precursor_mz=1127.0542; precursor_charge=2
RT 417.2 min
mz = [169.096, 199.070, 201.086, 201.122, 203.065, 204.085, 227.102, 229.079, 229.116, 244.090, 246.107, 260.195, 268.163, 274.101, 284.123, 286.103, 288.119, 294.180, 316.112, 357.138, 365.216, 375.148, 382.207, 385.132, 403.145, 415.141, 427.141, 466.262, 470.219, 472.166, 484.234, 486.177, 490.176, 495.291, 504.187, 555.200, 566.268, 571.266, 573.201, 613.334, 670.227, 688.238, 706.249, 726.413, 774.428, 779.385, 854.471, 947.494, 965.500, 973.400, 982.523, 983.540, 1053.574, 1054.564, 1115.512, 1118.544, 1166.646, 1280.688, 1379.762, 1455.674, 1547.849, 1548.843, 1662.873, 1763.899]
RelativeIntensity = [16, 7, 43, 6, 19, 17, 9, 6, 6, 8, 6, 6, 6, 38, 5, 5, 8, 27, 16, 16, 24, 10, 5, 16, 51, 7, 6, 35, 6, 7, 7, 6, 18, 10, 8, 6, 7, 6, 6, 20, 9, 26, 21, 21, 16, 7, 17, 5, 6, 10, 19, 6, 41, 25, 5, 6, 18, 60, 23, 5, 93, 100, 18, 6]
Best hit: SDAESTDPAVNLAQQLFTAFK (99%)
Modifications: none; Molecular formula: C99H153N25O35; Bonds covered: 17 of 20; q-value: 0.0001; Precursor neutral mass: 2252.094 Da
Identified fragments: 1548.84: y14 iso1 | 1547.85: y14 | 1280.69: y11 | 403.15: b4 | 201.09: internal AE | 1053.57: y9 | 274.10: b3 | 466.26: y4 | 294.18: y2 | 688.24: b7-H2O | 365.22: y3 | 1379.76: y12 | 726.41: y6 | 706.25: b7 | 613.33: y5 | 203.07: b2 | 982.52: y8 | 1166.65: y10 | 1662.87: y15 | 490.18: b5 | 854.47: y7 | 385.13: b4-H2O | 316.11: internal DAE | 774.43: y14^2 | 169.10: internal PA | 973.40: b10 | 495.29: internal PAVNL | 375.15: a4 | 288.12: internal AES | 472.17: b5-H2O | 1763.90: y16 | 268.16: internal PAV | 246.11: a3 | 965.50: y8-NH3 | 1118.54: p-NH3^2 | 573.20: b6-H2O | 284.12: internal DPA | 382.21: internal PAVN

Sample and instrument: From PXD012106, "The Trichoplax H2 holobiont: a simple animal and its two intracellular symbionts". Biological source: Trichoplax sp. H2. Sample details: material: whole animals. The digesting enzyme was trypsin. For these measurements the instrument was Q Exactive and fragmentation was done by HCD.